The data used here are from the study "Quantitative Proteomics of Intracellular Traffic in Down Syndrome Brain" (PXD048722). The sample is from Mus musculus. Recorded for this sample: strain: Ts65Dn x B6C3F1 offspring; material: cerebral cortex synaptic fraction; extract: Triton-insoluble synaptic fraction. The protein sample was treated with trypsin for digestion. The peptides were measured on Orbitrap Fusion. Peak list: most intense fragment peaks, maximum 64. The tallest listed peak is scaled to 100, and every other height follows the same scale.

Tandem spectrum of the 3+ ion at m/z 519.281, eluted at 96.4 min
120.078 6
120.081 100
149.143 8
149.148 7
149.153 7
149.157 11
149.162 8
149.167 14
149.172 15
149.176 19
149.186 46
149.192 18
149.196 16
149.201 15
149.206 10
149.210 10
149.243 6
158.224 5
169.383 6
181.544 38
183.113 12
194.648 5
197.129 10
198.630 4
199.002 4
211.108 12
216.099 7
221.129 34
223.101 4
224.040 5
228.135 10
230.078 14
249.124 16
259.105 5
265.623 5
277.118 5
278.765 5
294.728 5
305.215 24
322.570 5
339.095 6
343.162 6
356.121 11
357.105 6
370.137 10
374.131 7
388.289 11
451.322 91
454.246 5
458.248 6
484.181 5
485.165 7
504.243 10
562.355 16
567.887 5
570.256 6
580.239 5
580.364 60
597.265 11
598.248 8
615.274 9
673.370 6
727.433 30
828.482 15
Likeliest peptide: LNDGSQITFEK[+304.2071] (confidence 99%)
Calculated monoisotopic mass: 1554.8214 Da; Cleavages seen: 7 of 10; Species: Mus musculus; Precursor neutral mass: 1554.821 Da; Residues the ladder does not order: L1-N2, G4-Q6
Peaks accounted for: 120.081 [imm F]; 211.108 [b2-NH3]; 216.099 [int SQ]; 221.129 [int TF-CO]; 228.135 [b2]; 230.078 [int ND]; 249.124 [int TF]; 277.118 [int FE]; 305.215 [cleaved tag]; 343.162 [b3]; 374.131 [int NDGS]; 451.322 [y1]; 562.355 [y2-H2O]; 580.364 [y2]; 597.265 [b6-H2O]; 598.248 [b6-NH3]; 615.274 [b6]; 727.433 [y3]; 828.482 [y4]